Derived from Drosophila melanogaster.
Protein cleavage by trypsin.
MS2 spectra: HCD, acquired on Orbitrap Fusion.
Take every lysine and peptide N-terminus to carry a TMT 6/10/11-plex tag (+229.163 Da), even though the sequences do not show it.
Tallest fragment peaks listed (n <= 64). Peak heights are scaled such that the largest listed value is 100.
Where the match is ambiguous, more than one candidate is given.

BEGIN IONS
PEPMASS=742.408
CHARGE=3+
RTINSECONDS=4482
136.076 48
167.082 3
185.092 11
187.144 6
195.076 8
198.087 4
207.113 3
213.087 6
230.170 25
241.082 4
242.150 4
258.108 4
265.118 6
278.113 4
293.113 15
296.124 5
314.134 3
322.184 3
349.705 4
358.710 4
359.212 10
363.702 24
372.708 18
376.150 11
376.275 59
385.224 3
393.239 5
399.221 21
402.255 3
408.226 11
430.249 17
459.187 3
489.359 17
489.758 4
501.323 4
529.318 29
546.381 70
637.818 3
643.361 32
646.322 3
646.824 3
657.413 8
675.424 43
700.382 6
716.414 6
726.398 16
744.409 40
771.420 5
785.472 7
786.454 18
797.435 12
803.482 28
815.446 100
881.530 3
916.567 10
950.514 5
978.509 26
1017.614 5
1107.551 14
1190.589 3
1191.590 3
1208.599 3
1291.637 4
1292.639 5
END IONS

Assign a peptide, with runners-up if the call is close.
1. EAVNTAYETTLQEGLK | 0.99

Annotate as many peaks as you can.
y1 (376.28), y2 (489.36), y3 (546.38), y4 (675.42), y5 (803.48), y6 (916.57), y7 (1017.61), b1 (359.21), b2 (430.25), b3 (529.32), b4 (643.36), b5 (744.41), b6 (815.45), b7 (978.51), b8 (1107.55), b9 (1208.60), y4-18 (657.41), y5-18 (785.47), y5-17 (786.45), y5-18^2 (393.24), b5-18 (726.40), b6-18 (797.44), b9-18 (1190.59), b10-18 (1291.64), a2 (402.26), a3 (501.32), a5 (716.41), a7 (950.51), internal-LQ (242.15), internal-QE (258.11), internal-YE-28 (265.12), internal-YE (293.11), Imm-Y (136.08), cleaved tag (230.17), b9-18 13C (1191.59), b10-18 13C (1292.64)

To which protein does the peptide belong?
Probable enoyl-CoA hydratase, mitochondrial (Echs1, Q7JR58), residues 247 to 262.

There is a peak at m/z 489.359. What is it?
For m/z 489.359, the assignment is y2: the last 2 residues (LK), charge 1+.

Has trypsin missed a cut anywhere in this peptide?
No missed sites.